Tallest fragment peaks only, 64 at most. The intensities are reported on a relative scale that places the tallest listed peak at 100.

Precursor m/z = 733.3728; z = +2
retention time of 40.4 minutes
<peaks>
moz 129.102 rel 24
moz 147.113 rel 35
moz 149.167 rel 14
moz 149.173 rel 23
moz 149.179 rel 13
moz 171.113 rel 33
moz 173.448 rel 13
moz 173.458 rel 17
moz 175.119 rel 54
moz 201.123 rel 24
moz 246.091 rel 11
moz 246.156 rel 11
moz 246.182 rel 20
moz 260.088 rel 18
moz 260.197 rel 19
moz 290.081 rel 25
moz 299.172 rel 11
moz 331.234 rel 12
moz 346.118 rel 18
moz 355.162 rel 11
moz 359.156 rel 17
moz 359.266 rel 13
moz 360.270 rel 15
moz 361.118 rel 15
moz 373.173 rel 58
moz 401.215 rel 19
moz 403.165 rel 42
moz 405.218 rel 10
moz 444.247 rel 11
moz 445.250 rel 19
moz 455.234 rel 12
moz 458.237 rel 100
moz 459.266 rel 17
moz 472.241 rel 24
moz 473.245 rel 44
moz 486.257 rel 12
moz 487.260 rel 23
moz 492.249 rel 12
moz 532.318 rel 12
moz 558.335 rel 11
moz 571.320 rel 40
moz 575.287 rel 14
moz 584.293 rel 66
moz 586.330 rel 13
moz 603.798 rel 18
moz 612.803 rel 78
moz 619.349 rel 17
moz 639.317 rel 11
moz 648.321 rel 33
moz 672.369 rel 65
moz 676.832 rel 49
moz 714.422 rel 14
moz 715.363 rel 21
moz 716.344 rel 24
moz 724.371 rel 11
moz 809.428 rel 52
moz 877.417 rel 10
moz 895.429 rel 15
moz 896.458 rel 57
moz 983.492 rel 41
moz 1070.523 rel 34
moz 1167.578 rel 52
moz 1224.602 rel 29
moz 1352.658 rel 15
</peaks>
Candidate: IGAGPSSSHTIGPER (99%)
Elemental formula: C61H100N20O22; Theoretical neutral mass: 1464.7321 Da; Matched intensity: 57%; Bonds covered: 13 of 14; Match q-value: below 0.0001; Source protein: L-serine ammonia-lyase (sdaA, D5RCJ4); Position in protein: 10-24; Species: Fusobacterium nucleatum; Neutral mass: 1464.731 Da
Annotation: 175.12 y1+; 401.22 y3+; 458.24 y4+; 571.32 y5+; 672.37 y6+; 809.43 y7+; 405.22 y7++; 896.46 y8+; 983.49 y9+; 492.25 y9++; 1070.52 y10+; 1167.58 y11+; 584.29 y11++; 1224.60 y12+; 612.80 y12++; 648.32 y13++; 1352.66 y14+; 676.83 y14++; 171.11 b2+; 299.17 b4+; 895.43 b10+; 575.29 y11-H2O++; 603.80 y12-H2O++; 639.32 b8-H2O+; 877.42 b10-H2O+; 724.37 p-H2O++; 359.16 internal PSSS

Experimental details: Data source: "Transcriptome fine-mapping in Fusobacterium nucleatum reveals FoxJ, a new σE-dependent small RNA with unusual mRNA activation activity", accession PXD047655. Sampled organism(s): Fusobacterium nucleatum subsp. nucleatum ATCC 23726. Experimental condition: strain: ATCC 23726; material: cells; genome: NZ_CP028109.1. Proteolytic enzyme: trypsin. Recorded with HCD fragmentation (instrument: Orbitrap Fusion).